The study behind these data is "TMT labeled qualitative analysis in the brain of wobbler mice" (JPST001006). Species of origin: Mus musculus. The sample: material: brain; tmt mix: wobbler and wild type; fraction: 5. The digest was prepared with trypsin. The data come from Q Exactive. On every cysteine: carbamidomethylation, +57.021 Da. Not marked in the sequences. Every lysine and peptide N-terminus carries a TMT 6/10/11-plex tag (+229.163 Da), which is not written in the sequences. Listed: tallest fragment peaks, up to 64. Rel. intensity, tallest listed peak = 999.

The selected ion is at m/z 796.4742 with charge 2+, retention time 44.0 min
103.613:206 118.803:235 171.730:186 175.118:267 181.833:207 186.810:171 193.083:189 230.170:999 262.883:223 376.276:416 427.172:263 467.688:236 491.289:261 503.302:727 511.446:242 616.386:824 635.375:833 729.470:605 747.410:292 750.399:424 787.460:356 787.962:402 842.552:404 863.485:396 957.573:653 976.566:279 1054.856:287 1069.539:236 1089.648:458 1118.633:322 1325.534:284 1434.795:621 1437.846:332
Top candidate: SSVLLLDQMK
Probability: 99%
Molecular formula: C65[13C]8H128N14[15N]2O20S | Monoisotopic mass: 1590.9421 Da | Mass error: -5.2 ppm | Matched intensity: 58% | Cleavages seen: 6 of 9 | Protein match: Protein Aster-B (Gramd1b, Q80TI0) | Residues: 702-711 | Protein's organism: Mus musculus | Order not shown by the fragments: S1-V3, Q8-M9
Peak identities:
230.170 → intact tag
376.276 → y1
503.302 → b3
616.386 → b4
635.375 → y3
729.470 → b5
750.399 → y4
787.962 → prec-NH3(2+)
842.552 → b6
863.485 → y5
957.573 → b7
976.566 → y6
1089.648 → y7